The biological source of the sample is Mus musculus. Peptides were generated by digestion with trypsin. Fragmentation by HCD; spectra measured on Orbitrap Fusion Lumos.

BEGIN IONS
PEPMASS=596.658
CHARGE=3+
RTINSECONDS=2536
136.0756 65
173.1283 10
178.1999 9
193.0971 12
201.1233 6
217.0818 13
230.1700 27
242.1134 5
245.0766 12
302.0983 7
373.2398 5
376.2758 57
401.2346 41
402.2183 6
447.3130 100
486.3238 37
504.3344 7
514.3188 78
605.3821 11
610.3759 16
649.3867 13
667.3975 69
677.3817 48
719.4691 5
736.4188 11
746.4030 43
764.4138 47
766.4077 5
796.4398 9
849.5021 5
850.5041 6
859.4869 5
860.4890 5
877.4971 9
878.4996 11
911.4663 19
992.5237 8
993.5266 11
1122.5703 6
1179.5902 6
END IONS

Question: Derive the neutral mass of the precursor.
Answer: 1786.952 Da, which is the difference m/z − 1.00728 multiplied by 3.

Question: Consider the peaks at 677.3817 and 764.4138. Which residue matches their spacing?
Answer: Gap 87.0321: serine (S), residue mass 87.0320.

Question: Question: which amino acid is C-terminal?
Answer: It is lysine (K).

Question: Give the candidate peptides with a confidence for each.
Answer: (+229.16)-GNIYSLN(+0.98)EGYAK(+229.16)
P(correct): 0.99
Other possibilities: none in contention

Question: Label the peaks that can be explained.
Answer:
136.08 → Y immonium
173.13 → internal SL-28
201.12 → internal SL
217.08 → internal N(+0.98)E-28
230.17 → whole tag
245.08 → internal N(+0.98)E
302.10 → internal N(+0.98)EG
373.24 → a2
376.28 → y1
401.23 → b2
447.31 → y2
486.32 → a3
514.32 → b3
610.38 → y3
649.39 → y4-18
667.40 → y4
677.38 → b4
736.42 → a5
746.40 → b5-18
764.41 → b5
796.44 → y5
849.50 → a6
850.50 → a6 M+1
859.49 → b6-18
860.49 → b6-18 M+1
877.50 → b6
911.47 → y6
992.52 → b7

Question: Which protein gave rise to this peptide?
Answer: Fructose-1,6-bisphosphatase 1 (Fbp1, Q9QXD6), residues 207 to 218 (not unique: other genes encoding it, 1).

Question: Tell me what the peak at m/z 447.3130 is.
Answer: Peak at m/z 447.3130, assigned y2: the last 2 residues (AK), charge 1+.

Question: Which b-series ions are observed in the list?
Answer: b2, b3, b4, b5, b6 and b7.

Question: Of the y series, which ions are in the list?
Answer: y1, y2, y3, y4, y5 and y6.